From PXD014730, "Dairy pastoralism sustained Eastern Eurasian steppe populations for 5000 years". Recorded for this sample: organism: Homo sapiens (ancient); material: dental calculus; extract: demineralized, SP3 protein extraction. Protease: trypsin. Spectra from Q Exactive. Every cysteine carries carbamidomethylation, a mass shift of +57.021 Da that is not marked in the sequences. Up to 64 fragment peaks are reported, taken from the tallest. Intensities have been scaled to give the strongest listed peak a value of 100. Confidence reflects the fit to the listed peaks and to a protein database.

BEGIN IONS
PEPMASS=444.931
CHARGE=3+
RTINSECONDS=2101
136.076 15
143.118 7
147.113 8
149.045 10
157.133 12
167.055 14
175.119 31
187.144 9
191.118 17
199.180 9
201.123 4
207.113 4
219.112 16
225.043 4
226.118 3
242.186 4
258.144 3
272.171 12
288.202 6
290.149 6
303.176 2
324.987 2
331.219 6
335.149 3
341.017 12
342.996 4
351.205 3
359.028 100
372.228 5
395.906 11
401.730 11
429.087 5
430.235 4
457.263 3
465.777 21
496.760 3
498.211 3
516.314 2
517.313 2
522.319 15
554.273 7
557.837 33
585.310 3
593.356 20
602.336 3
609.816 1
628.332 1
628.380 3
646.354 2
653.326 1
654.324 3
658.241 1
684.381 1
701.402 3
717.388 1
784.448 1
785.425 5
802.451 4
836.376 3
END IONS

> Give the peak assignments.
175.12 -> y1+ | 331.22 -> y2+ | 602.34 -> y5+ | 701.40 -> y6+ | 351.21 -> y6++ | 802.45 -> y7+ | 401.73 -> y7++ | 465.78 -> y8++ | 522.32 -> y9++ | 557.84 -> y10++ | 372.23 -> y10+++ | 593.36 -> y11++ | 395.91 -> y11+++ | 219.11 -> b2+ | 290.15 -> b3+ | 585.31 -> y5-NH3+ | 684.38 -> y6-NH3+ | 784.45 -> y7-H2O+ | 785.43 -> y7-NH3+ | 457.26 -> y8-NH3++ | 191.12 -> a2+ | 201.12 -> int TV | 242.19 -> int LK

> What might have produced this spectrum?
  FAALKTVAAERR (99%)